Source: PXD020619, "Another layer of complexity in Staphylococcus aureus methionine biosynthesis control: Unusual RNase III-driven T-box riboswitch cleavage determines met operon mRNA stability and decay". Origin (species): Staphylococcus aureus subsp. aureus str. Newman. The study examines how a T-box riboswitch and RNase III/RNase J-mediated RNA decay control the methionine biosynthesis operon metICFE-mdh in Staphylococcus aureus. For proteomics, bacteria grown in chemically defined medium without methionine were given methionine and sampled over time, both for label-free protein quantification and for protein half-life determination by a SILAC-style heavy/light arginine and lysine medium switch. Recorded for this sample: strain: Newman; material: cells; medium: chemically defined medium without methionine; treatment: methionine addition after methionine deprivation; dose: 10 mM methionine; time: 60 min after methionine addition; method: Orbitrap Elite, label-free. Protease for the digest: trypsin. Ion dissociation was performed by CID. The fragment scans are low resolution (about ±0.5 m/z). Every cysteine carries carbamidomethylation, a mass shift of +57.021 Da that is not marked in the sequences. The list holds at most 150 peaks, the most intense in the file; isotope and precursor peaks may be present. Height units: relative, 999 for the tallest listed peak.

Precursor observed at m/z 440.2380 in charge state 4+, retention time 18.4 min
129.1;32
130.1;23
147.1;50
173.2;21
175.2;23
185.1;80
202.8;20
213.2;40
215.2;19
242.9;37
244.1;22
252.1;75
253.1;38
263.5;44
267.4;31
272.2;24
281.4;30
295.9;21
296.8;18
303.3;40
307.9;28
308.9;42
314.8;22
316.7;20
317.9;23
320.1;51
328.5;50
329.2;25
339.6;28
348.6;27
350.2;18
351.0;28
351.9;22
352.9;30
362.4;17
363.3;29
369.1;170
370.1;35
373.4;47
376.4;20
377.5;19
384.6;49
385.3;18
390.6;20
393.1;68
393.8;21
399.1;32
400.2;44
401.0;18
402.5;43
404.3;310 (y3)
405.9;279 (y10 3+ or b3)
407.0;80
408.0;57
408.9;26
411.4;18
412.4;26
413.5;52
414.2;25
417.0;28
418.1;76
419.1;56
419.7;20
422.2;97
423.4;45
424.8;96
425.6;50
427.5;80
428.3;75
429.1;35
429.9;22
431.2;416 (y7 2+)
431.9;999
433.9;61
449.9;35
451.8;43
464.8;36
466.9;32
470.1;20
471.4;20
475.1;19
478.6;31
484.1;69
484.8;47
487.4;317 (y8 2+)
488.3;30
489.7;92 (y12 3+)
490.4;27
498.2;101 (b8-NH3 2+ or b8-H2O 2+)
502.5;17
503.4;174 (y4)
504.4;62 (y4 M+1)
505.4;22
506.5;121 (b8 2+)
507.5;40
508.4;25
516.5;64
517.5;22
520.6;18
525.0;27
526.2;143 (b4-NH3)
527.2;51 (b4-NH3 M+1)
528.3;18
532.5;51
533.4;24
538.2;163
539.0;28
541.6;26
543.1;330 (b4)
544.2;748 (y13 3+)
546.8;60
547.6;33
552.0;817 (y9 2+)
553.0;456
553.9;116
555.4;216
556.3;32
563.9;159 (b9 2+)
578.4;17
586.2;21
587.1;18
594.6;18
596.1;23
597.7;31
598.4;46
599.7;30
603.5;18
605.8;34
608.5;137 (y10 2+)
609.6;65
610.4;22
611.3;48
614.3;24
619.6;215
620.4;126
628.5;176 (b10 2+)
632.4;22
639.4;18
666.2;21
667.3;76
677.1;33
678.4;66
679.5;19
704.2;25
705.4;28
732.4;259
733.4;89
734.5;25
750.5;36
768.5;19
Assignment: KYNHIELNNEVTKR
ID confidence: 99%
Could also be: n/a
Modifications: none | Formula: C76H124N24O24 | Calculated mass: 1756.9220 Da | Mass error: +0.5 ppm | Matched intensity: 38% | Cleavages seen: 10 of 13 | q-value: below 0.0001 | Source protein: Ribonucleoside-diphosphate reductase (nrdE, A0A0H3KF30) | Residues: 25-38 | Protein's organism: Staphylococcus aureus | Precursor neutral mass: 1756.923 Da | Stretches of unproven order: N3-H4, T12-R14